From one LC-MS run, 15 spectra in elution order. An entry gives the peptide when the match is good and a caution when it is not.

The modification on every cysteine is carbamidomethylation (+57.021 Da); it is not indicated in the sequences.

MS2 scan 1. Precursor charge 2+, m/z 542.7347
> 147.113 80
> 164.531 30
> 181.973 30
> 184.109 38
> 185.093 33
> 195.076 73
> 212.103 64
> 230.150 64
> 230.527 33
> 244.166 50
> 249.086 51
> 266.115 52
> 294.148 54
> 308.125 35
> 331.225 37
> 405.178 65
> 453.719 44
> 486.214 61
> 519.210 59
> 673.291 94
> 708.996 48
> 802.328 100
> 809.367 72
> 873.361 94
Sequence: NPAESYEM[+15.9949]K
Conf.: 0.99
Next best: none close
Molecular formula: C45H69N11O18S
Matched intensity: 63%
Bond coverage: 5 of 8
Fragment matches: 147.113 -> y1 | 184.109 -> a2 | 195.076 -> b2-17 | 212.103 -> b2 | 230.150 -> y2-64 | 266.115 -> b3-17 | 294.148 -> y2 | 405.178 -> y3-18 | 673.291 -> y5 | 802.328 -> y6 | 809.367 -> y7-64 | 873.361 -> y7

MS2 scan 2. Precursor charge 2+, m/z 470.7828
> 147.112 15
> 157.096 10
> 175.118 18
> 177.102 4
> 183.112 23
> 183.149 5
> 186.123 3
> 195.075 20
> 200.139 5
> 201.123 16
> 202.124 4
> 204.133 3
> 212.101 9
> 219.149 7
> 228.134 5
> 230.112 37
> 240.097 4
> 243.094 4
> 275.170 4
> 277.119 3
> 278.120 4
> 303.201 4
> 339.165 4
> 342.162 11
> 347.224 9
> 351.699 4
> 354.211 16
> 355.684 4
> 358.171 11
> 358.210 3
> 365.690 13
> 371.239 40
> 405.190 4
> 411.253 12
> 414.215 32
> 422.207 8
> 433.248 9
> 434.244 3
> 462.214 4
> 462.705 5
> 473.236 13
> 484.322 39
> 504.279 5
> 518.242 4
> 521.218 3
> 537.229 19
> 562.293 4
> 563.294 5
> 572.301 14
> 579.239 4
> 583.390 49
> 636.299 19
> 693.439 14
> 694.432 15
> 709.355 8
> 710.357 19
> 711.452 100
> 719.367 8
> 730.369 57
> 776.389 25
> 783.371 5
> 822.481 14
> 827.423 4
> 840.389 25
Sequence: TQQVLPVR
Conf.: 0.99
Next best: none close
Molecular formula: C41H73N13O12
Matched intensity: 39%
Bond coverage: 5 of 7
Organism: Bdellovibrio bacteriovorus
Fragment matches: 175.118 -> y1 | 200.139 -> internal QV-28 | 212.101 -> b2-18 | 228.134 -> internal QV | 230.112 -> b2 | 354.211 -> y3-17 | 358.171 -> b3 | 371.239 -> y3 | 484.322 -> y4 | 583.390 -> y5 | 711.452 -> y6 | 822.481 -> y7-17

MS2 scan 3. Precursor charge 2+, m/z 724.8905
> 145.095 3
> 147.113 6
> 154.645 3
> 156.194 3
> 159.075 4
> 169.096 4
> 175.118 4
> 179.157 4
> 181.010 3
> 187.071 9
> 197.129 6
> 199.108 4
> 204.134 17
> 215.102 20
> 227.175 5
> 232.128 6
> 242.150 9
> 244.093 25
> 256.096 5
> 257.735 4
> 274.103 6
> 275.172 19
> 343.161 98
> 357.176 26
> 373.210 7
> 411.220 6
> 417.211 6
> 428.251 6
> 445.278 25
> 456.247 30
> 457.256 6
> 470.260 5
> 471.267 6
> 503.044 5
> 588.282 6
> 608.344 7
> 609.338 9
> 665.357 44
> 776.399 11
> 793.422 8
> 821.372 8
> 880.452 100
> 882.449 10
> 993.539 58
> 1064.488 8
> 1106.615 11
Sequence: VDQLISQGYGLAGK
Conf.: 0.99
Next best: none close
Molecular formula: C64H105N17O21
Matched intensity: 80%
Bond coverage: 11 of 13
Organism: Bdellovibrio bacteriovorus
Fragment matches: 147.113 -> y1 | 204.134 -> y2 | 215.102 -> b2 | 227.175 -> internal LI | 242.150 -> internal QL | 244.093 -> internal DQ | 275.172 -> y3 | 343.161 -> b3 | 357.176 -> internal DQL | 428.251 -> y5-17 | 445.278 -> y5 | 456.247 -> b4 | 470.260 -> internal DQLI | 608.344 -> y6 | 609.338 -> y12-17^2 | 665.357 -> y7 | 776.399 -> y8-17 | 793.422 -> y8 | 880.452 -> y9 | 993.539 -> y10 | 1106.615 -> y11

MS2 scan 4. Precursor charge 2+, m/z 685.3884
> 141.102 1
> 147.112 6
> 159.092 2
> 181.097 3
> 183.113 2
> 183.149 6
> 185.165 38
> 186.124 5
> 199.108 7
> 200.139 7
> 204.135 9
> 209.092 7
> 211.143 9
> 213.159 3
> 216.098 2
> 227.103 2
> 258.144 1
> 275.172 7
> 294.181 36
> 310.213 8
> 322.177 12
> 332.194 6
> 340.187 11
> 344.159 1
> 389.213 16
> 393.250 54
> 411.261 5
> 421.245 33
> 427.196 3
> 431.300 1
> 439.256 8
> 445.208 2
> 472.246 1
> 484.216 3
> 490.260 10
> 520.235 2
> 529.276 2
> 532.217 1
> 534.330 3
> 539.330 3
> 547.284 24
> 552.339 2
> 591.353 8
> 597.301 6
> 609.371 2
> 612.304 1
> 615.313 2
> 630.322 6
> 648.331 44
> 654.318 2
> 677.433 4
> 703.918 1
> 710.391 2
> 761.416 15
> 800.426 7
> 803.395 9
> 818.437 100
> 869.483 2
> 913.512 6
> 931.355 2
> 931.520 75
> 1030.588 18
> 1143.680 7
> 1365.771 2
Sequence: EPLVLGITGTGGAGK
Conf.: 0.99
Next best: none close
Molecular formula: C60H104N16O20
Matched intensity: 77%
Bond coverage: 13 of 14
Organism: Bdellovibrio bacteriovorus
Fragment matches: 147.112 -> y1 | 183.149 -> internal PL-28 | 185.165 -> internal LV-28 | 186.124 -> y2-18 | 199.108 -> a2 | 204.135 -> y2 | 209.092 -> b2-18 | 211.143 -> internal PL | 213.159 -> internal LV | 216.098 -> internal GTG | 227.103 -> b2 | 258.144 -> y3-17 | 275.172 -> y3 | 310.213 -> internal PLV | 322.177 -> b3-18 | 332.194 -> y4 | 340.187 -> b3 | 389.213 -> y5 | 411.261 -> a4 | 421.245 -> b4-18 | 439.256 -> b4 | 472.246 -> y6-18 | 490.260 -> y6 | 529.276 -> y7-18 | 534.330 -> b5-18 | 547.284 -> y7 | 552.339 -> b5 | 591.353 -> b6-18 | 630.322 -> y8-18 | 648.331 -> y8 | 761.416 -> y9 | 800.426 -> y10-18 | 818.437 -> y10 | 913.512 -> y11-18 | 931.520 -> y11 | 1030.588 -> y12 | 1143.680 -> y13

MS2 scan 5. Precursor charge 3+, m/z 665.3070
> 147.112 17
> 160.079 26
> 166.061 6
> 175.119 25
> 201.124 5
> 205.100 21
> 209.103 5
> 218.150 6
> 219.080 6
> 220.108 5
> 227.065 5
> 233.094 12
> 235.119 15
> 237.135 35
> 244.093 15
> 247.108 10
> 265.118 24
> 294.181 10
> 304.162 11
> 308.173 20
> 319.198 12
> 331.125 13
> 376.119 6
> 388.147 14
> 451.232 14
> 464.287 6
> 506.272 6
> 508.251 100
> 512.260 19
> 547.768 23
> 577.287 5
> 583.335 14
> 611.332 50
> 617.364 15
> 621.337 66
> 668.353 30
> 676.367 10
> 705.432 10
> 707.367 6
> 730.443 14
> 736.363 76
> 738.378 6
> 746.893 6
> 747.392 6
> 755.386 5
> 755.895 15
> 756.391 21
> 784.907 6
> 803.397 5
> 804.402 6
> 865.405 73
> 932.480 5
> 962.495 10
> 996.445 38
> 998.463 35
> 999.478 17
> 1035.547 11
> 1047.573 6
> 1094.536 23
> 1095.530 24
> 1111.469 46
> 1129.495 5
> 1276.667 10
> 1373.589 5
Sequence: VHAFGVGSQDMEDIGFER
Conf.: 0.99
Next best: none close
Molecular formula: C86H128N24O29S
Matched intensity: 61%
Bond coverage: 15 of 17
Organism: Bdellovibrio bacteriovorus
Fragment matches: 175.119 -> y1 | 209.103 -> internal HA | 237.135 -> b2 | 244.093 -> internal QD | 304.162 -> y2 | 308.173 -> b3 | 331.125 -> internal SQD | 376.119 -> internal DME | 388.147 -> internal GSQD | 451.232 -> y3 | 508.251 -> y4 | 512.260 -> b5 | 583.335 -> a6 | 611.332 -> b6 | 621.337 -> y5 | 668.353 -> b7 | 736.363 -> y6 | 755.386 -> b8 | 865.405 -> y7 | 996.445 -> y8 | 998.463 -> b10 | 1111.469 -> y9 | 1373.589 -> b13

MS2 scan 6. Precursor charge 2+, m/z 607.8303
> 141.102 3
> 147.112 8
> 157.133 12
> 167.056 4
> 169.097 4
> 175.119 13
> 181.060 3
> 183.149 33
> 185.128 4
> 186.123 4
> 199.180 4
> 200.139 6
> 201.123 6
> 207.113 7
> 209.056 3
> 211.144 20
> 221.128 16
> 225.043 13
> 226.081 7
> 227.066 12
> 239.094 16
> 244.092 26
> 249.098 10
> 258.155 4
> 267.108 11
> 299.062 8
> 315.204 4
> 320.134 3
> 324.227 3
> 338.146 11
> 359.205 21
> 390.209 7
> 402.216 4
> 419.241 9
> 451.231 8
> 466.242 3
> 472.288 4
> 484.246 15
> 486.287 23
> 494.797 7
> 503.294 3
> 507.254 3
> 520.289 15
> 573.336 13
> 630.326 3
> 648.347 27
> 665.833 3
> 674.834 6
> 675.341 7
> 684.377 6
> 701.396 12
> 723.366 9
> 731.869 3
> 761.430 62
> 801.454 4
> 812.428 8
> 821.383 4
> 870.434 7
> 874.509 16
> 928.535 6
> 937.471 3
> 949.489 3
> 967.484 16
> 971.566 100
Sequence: DQPILQTPFR
Conf.: 0.99
Next best: none close
Molecular formula: C55H87N15O16
Matched intensity: 52%
Bond coverage: 7 of 9
Organism: Bdellovibrio bacteriovorus
Fragment matches: 175.119 -> y1 | 183.149 -> internal PI-28 | 211.144 -> internal PI | 226.081 -> b2-18 | 227.066 -> b2-17 | 244.092 -> b2 | 324.227 -> internal PIL | 402.216 -> y3-17 | 419.241 -> y3 | 486.287 -> y8^2 | 520.289 -> y4 | 630.326 -> y5-18 | 648.347 -> y5 | 761.430 -> y6 | 874.509 -> y7 | 971.566 -> y8

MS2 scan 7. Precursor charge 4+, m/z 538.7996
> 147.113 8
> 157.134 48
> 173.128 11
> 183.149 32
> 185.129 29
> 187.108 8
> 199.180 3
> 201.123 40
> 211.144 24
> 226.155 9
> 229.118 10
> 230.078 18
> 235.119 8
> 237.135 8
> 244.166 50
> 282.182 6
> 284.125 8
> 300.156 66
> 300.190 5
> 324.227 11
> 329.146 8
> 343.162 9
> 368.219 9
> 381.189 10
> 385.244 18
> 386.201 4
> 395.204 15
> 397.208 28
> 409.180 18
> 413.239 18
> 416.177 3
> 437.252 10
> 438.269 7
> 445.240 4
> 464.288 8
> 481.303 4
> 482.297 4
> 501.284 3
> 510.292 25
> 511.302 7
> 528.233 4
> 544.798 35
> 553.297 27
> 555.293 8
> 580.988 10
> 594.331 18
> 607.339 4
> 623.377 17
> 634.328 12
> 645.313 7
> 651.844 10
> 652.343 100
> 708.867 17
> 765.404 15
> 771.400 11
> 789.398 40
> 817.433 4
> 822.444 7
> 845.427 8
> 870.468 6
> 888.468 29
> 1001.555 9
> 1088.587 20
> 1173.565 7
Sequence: ALDIPLLNDVSIVHPSSHPK
Conf.: 0.99
Next best: none close
Molecular formula: C97H158N26O29
Matched intensity: 86%
Bond coverage: 16 of 19
Organism: Bdellovibrio bacteriovorus
Fragment matches: 147.113 -> y1 | 157.134 -> a2 | 173.128 -> internal SI-28 | 183.149 -> internal IP-28 | 185.129 -> b2 | 187.108 -> internal VS | 201.123 -> internal SI | 211.144 -> internal IP | 226.155 -> y2-18 | 229.118 -> internal LD | 230.078 -> internal ND | 235.119 -> internal HP | 237.135 -> internal VH | 244.166 -> y2 | 282.182 -> internal VSI-18 | 300.156 -> b3 | 300.190 -> internal VSI | 324.227 -> internal IPL | 329.146 -> internal NDV | 343.162 -> internal LND | 385.244 -> a4 | 386.201 -> y7-18^2 | 395.204 -> y7^2 | 409.180 -> internal HPSS | 413.239 -> b4 | 416.177 -> internal NDVS | 437.252 -> internal SIVH | 438.269 -> internal PLLN | 482.297 -> a5 | 501.284 -> y9^2 | 510.292 -> b5 | 544.798 -> y10^2 | 553.297 -> internal PLLND | 555.293 -> y5 | 594.331 -> y11^2 | 623.377 -> b6 | 634.328 -> y6-18 | 651.844 -> y12^2 | 652.343 -> y6 | 708.867 -> y13^2 | 765.404 -> y14^2 | 789.398 -> y7 | 888.468 -> y8 | 1001.555 -> y9 | 1088.587 -> y10

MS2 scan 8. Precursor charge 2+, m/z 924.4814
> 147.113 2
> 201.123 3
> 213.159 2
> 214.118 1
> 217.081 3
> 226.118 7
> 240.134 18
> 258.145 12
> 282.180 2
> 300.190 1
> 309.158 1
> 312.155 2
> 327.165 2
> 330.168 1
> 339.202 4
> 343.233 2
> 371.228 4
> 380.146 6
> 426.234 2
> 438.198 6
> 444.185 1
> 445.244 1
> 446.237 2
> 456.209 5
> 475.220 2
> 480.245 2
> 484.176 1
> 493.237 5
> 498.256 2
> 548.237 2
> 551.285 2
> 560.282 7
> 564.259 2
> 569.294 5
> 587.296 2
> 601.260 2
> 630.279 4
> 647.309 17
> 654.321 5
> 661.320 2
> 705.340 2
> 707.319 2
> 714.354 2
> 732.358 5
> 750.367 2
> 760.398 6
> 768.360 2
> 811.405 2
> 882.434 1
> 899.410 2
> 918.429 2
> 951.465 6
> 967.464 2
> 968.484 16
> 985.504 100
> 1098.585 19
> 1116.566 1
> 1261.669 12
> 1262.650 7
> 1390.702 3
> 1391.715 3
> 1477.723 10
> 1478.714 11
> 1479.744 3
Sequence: ASVLSEYLPQISNNNAK
Conf.: 0.99
Next best: none close
Molecular formula: C80H130N22O28
Matched intensity: 80%
Bond coverage: 11 of 16
Organism: Bdellovibrio bacteriovorus
Fragment matches: 147.113 -> y1 | 201.123 -> y2-17 | 213.159 -> internal VL | 217.081 -> internal SE | 226.118 -> internal PQ | 240.134 -> b3-18 | 258.145 -> b3 | 282.180 -> internal SVL-18 | 300.190 -> internal SVL | 312.155 -> internal LSE-18 | 330.168 -> internal LSE | 339.202 -> internal LPQ | 343.233 -> a4 | 371.228 -> b4 | 380.146 -> internal SEY | 426.234 -> internal PQIS | 446.237 -> y4 | 560.282 -> y5 | 569.294 -> b6-18 | 587.296 -> b6 | 630.279 -> y6-17 | 647.309 -> y6 | 654.321 -> internal PQISNN | 732.358 -> b7-18 | 750.367 -> b7 | 760.398 -> y7 | 968.484 -> y9-17 | 985.504 -> y9 | 1098.585 -> y10 | 1261.669 -> y11 | 1390.702 -> y12 | 1391.715 -> y12 iso1 | 1477.723 -> y13 | 1478.714 -> y13 iso1

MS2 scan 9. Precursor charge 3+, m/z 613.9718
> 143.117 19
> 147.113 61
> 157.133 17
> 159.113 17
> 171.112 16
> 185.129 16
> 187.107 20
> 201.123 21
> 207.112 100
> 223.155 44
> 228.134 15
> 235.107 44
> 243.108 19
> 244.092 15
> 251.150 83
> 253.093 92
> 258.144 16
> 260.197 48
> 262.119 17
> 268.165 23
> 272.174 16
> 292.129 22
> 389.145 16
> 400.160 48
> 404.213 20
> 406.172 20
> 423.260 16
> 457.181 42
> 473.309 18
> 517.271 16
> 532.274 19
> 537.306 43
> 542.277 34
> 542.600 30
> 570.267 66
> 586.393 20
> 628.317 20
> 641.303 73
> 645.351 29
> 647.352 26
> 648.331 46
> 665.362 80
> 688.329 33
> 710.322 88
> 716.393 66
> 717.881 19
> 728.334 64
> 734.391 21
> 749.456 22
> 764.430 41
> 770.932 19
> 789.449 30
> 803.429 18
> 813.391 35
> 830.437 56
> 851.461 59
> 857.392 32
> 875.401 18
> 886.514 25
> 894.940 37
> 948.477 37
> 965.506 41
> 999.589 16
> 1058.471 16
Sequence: DHFGLASFNSVQNYLK
Conf.: 0.99
Next best: none close
Molecular formula: C84H122N22O25
Matched intensity: 54%
Bond coverage: 14 of 15
Organism: Bdellovibrio bacteriovorus
Fragment matches: 143.117 -> internal GL-28 | 147.113 -> y1 | 157.133 -> internal LA-28 | 159.113 -> internal SV-28 | 171.112 -> internal GL | 185.129 -> internal LA | 187.107 -> internal SV | 228.134 -> internal VQ | 243.108 -> internal QN | 253.093 -> b2 | 260.197 -> y2 | 262.119 -> internal FN | 400.160 -> b3 | 406.172 -> internal QNY | 423.260 -> y3 | 457.181 -> b4 | 537.306 -> y4 | 570.267 -> b5 | 641.303 -> b6 | 648.331 -> y5-17 | 665.362 -> y5 | 710.322 -> b7-18 | 728.334 -> b7 | 764.430 -> y6 | 851.461 -> y7 | 857.392 -> b8-18 | 875.401 -> b8 | 948.477 -> y8-17 | 965.506 -> y8 | 1058.471 -> b10-18
Likely co-fragmented peptide: YAGLSEM[+15.9949]ALHYIGGVLK, 3+, precursor 613.32. Ions: 235.107 -> b2 | 292.129 -> b3 | 473.309 -> y5 | 586.393 -> y6 | 749.456 -> y7 | 886.514 -> y8

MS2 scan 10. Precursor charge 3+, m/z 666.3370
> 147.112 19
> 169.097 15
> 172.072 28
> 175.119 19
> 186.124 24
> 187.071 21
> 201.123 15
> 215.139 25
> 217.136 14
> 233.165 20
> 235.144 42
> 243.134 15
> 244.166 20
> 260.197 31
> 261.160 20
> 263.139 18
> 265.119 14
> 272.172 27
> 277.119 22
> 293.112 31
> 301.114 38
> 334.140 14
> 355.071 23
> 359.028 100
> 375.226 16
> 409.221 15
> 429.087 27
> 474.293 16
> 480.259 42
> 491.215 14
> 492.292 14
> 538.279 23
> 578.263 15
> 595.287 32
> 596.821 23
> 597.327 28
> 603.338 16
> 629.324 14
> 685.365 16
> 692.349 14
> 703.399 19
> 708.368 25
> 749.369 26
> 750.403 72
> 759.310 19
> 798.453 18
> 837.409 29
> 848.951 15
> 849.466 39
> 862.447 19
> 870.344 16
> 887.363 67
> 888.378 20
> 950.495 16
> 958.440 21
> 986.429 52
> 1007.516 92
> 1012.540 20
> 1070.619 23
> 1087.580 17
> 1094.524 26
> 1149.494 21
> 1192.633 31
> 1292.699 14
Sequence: FVM[+15.9949]LQSENGLLGM[+15.9949]GPFPK
Conf.: 0.90
Next best: none close
Molecular formula: C90H141N21O26S2
Matched intensity: 9%
Bond coverage: 5 of 17
Organism: Bdellovibrio bacteriovorus
Fragment matches: 147.112 -> y1 | 244.166 -> y2 | 629.324 -> y12-18^2 | 685.365 -> y7-64 | 692.349 -> y6 | 749.369 -> y7 | 798.453 -> y8-64 | 862.447 -> y8

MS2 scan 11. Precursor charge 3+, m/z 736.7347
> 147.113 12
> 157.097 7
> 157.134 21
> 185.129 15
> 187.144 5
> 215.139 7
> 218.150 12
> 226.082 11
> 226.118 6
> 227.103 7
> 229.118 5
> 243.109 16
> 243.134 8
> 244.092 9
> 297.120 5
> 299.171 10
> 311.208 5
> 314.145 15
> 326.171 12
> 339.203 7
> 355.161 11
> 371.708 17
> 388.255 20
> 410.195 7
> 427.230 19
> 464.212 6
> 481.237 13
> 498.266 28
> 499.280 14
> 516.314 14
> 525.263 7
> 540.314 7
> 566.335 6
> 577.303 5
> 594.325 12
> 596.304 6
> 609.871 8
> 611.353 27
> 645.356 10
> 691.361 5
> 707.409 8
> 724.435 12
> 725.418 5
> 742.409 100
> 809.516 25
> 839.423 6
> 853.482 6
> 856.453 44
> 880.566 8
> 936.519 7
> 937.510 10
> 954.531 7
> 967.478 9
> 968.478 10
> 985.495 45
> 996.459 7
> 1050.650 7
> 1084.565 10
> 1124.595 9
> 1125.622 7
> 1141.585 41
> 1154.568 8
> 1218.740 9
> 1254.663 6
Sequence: ALNQAIIETLGVENPEQGLAK
Conf.: 0.99
Next best: none close
Molecular formula: C96H162N26O33
Matched intensity: 78%
Bond coverage: 18 of 20
Organism: Bdellovibrio bacteriovorus
Fragment matches: 147.113 -> y1 | 157.097 -> internal GV | 157.134 -> a2 | 185.129 -> b2 | 187.144 -> internal TL-28 | 215.139 -> internal TL | 218.150 -> y2 | 226.082 -> internal EN-18 | 227.103 -> internal PE | 229.118 -> internal VE | 243.109 -> internal NQ | 243.134 -> internal IE | 244.092 -> internal EN | 299.171 -> b3 | 314.145 -> internal NQA | 355.161 -> internal PEQ | 371.708 -> y7^2 | 388.255 -> y4 | 427.230 -> b4 | 481.237 -> b5-17 | 498.266 -> b5 | 516.314 -> y5 | 525.263 -> internal PEQGL | 594.325 -> b6-17 | 596.304 -> internal PEQGLA | 611.353 -> b6 | 645.356 -> y6 | 707.409 -> b7-17 | 724.435 -> b7 | 742.409 -> y7 | 839.423 -> y8-17 | 853.482 -> b8 | 856.453 -> y8 | 936.519 -> b9-18 | 954.531 -> b9 | 967.478 -> y9-18 | 968.478 -> y9-18 iso1 | 985.495 -> y9 | 1084.565 -> y10 | 1141.585 -> y11 | 1254.663 -> y12

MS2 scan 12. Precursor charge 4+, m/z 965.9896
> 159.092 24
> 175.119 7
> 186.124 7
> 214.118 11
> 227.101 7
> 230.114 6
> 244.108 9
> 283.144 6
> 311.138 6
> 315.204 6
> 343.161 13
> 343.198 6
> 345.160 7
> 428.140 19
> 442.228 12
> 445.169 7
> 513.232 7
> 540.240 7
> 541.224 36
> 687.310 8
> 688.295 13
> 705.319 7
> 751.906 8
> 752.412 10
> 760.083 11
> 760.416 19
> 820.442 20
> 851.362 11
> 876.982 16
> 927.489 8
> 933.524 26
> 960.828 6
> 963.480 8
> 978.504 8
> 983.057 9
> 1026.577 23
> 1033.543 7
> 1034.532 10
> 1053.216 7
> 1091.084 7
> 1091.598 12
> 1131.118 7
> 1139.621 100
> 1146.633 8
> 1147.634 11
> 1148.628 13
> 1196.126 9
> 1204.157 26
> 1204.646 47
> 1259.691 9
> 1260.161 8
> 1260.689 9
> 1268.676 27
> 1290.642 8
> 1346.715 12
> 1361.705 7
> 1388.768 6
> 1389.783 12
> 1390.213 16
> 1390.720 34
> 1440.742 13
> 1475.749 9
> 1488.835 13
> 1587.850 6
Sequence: QDSNLFYLTGWEEPESVLIHRPGLTPETVMFVR
Conf.: 0.99
Next best: none close
Molecular formula: C176H266N44O52S
Matched intensity: 63%
Bond coverage: 17 of 32
Organism: Bdellovibrio bacteriovorus
Fragment matches: 159.092 -> imm W | 175.119 -> y1 | 227.101 -> internal EP | 244.108 -> internal GW | 283.144 -> internal FY-28 | 311.138 -> internal FY | 428.140 -> b4-17 | 445.169 -> b4 | 540.240 -> b5-18 | 541.224 -> b5-17 | 687.310 -> b6-18 | 688.295 -> b6-17 | 705.319 -> b6 | 751.906 -> y13^2 | 752.412 -> y6 | 760.083 -> y20^3 | 760.416 -> y20^3 iso1 | 820.442 -> y14^2 | 851.362 -> b7-17 | 876.982 -> y15^2 | 933.524 -> y16^2 | 960.828 -> y25^3 | 978.504 -> y8 | 983.057 -> y17^2 | 1026.577 -> y18^2 | 1131.118 -> y20-17^2 | 1139.621 -> y20^2 | 1260.161 -> y22-17^2 | 1268.676 -> y22^2 | 1346.715 -> y12 | 1361.705 -> y23^2 | 1390.213 -> y24^2 | 1390.720 -> y24^2 iso1 | 1440.742 -> y25^2
Likely co-fragmented peptide: TAGIIALTTDLDDGVIDVK, 2+, precursor 965.52. Ions: 230.114 -> b3 | 343.198 -> b4 | 1290.642 -> y12 | 1587.850 -> y15

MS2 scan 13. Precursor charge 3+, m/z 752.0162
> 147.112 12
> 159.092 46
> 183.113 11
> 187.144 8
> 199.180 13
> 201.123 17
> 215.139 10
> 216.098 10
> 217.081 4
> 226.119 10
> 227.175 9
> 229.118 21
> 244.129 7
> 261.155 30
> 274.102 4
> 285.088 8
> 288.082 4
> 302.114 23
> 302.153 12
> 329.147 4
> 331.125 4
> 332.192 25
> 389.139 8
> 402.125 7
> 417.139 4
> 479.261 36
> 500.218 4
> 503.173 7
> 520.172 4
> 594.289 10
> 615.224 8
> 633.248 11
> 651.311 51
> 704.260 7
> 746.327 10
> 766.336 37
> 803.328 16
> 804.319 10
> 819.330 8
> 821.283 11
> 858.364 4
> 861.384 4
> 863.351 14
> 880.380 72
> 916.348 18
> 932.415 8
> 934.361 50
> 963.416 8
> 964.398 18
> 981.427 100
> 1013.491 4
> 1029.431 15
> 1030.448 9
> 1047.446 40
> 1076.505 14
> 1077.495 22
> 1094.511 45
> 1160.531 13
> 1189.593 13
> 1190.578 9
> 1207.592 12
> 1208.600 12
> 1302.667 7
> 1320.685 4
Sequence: LDWDSEGMLLLTNDGDFANK
Conf.: 0.85
Next best: LDWDSEGMLILTNDGDFANK (0.10)
These differ only by I and L, which have the same mass.
Molecular formula: C98H148N24O35S
Matched intensity: 84%
Bond coverage: 14 of 19
Fragment matches, taking the likeliest candidate: 147.112 -> y1 | 159.092 -> imm W | 187.144 -> internal LT-28 | 199.180 -> internal LL-28 | 201.123 -> a2 | 215.139 -> internal LT | 216.098 -> internal TN | 217.081 -> internal SE | 227.175 -> internal LL | 229.118 -> b2 | 244.129 -> y2-17 | 261.155 -> y2 | 274.102 -> internal SEG | 288.082 -> internal DGD | 302.114 -> internal DW | 302.153 -> internal GML | 331.125 -> internal TND | 332.192 -> y3 | 402.125 -> internal NDGD | 417.139 -> internal DWD | 479.261 -> y4 | 594.289 -> y5 | 651.311 -> y6 | 766.336 -> y7 | 803.328 -> b7 | 863.351 -> y8-17 | 880.380 -> y8 | 916.348 -> b8-18 | 934.361 -> b8 | 963.416 -> y9-18 | 964.398 -> y9-17 | 981.427 -> y9 | 1029.431 -> b9-18 | 1047.446 -> b9 | 1076.505 -> y10-18 | 1094.511 -> y10 | 1160.531 -> b10 | 1189.593 -> y11-18 | 1190.578 -> y11-17 | 1207.592 -> y11 | 1208.600 -> y11 iso1 | 1302.667 -> y12-18 | 1320.685 -> y12

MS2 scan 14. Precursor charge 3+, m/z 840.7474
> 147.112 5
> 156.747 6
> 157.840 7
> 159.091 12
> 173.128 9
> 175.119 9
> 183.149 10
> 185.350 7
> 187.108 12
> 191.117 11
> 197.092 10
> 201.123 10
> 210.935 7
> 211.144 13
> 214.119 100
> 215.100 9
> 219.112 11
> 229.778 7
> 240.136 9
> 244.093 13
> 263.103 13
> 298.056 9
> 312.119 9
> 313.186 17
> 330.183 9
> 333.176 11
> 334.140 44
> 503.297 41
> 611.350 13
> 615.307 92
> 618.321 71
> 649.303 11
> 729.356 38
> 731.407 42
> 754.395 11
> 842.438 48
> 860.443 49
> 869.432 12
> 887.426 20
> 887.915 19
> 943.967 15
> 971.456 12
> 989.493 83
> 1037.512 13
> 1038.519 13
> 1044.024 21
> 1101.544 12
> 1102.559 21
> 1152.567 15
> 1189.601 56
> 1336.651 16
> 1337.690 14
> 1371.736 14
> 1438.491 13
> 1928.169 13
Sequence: VNVPLLGMVENMAYM[+15.9949]INPANGEK
Conf.: 0.50
Next best: VNVPLLGMVENM[+15.9949]AYMINPANGEK (0.25); VNVPLLGM[+15.9949]VENMAYMINPANGEK (0.15)
These differ only in where the modification sits.
Fragment matches, taking the likeliest candidate: 147.112 -> y1 | 197.092 -> b2-17 | 214.119 -> b2 | 313.186 -> b3 | 333.176 -> y3 | 615.307 -> y6 | 729.356 -> y7 | 842.438 -> y8 | 971.456 -> y9-18

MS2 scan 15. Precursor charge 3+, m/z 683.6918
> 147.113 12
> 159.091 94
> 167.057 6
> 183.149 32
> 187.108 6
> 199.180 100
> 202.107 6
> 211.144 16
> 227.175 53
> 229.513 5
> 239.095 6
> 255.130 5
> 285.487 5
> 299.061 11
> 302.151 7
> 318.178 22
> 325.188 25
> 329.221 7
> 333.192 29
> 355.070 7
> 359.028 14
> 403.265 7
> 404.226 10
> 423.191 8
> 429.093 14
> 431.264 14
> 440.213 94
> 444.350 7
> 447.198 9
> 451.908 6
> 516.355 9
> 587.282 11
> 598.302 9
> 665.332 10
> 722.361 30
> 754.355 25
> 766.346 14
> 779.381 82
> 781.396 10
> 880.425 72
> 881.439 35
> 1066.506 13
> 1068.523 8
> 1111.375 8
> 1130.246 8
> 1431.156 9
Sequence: LILGFPLNDWTGGFNAWK
Conf.: 0.99
Next best: none close
Molecular formula: C100H141N23O24
Matched intensity: 72%
Bond coverage: 9 of 17
Fragment matches: 147.113 -> y1 | 159.091 -> imm W | 183.149 -> internal PL-28 | 199.180 -> a2 | 211.144 -> internal PL | 227.175 -> b2 | 302.151 -> internal GFP | 318.178 -> internal LGF | 325.188 -> internal PLN | 333.192 -> y2 | 404.226 -> y3 | 431.264 -> internal ILGF | 440.213 -> internal PLND | 665.332 -> y5 | 722.361 -> y6 | 779.381 -> y7 | 880.425 -> y8 | 1066.506 -> y9

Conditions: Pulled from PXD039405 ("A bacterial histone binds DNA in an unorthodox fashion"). Sample details: organism: Bdellovibrio bacteriovorus; material: cells; extract: whole cell extract; method: Q Exactive, HCD, 120 min gradient. Protease used: trypsin. Fragmentation used: HCD.